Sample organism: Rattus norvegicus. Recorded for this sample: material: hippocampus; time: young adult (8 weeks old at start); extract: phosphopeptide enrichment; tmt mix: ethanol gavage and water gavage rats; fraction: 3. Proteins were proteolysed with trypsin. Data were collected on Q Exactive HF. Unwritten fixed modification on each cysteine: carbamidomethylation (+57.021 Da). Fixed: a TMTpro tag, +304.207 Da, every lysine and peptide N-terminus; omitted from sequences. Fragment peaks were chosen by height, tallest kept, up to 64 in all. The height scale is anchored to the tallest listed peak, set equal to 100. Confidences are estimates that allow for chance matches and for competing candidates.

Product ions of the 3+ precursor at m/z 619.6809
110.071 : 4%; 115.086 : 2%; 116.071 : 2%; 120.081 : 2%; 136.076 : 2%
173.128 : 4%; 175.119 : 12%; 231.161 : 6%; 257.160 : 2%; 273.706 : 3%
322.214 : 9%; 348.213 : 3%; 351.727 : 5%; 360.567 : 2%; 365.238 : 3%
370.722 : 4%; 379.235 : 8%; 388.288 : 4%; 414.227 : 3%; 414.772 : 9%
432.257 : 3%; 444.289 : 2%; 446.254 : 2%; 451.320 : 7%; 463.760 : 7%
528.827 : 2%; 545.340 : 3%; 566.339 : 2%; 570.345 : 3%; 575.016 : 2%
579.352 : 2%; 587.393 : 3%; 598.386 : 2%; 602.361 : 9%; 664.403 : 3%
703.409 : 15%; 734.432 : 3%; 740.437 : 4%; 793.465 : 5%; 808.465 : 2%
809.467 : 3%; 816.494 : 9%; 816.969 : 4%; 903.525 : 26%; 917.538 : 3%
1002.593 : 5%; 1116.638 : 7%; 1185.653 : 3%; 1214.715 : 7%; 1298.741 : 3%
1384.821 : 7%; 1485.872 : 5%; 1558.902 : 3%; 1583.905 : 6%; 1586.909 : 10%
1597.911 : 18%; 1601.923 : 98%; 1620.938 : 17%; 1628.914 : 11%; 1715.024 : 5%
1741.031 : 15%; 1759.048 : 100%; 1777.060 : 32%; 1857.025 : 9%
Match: RLS[+79.9663]NVSLTGLGTVR
Confidence: 0.99
Molecular formula: C70[13C]7H139N22[15N]2O26P; Intensity explained: 27%; Source protein: Serine/threonine-protein kinase D1 (Prkd1, Q9WTQ1); Position in protein: 201-214; Species: Rattus norvegicus; Precursor neutral mass: 1856.021 Da; Order taken from the database: L2-S3, G11-V13
Assigned peaks: y1+ at 175.119, b1++ at 231.161, y2-NH3+ at 257.160, b3-H3PO4++ at 322.214, b4-H3PO4++ at 379.235, y4+ at 432.257, b7-H3PO4++ at 528.827, y5+ at 545.340, b8-H3PO4++ at 579.352, y6+ at 602.361, b10-H3PO4++ at 664.403, y7+ at 703.409, y8+ at 816.494, y9+ at 903.525, y10+ at 1002.593, y11+ at 1116.638, y12-H3PO4+ at 1185.653, b9-H3PO4+ at 1214.715, y13-H3PO4+ at 1298.741, b11-H3PO4+ at 1384.821, b12-H3PO4+ at 1485.872, p+ at 1857.025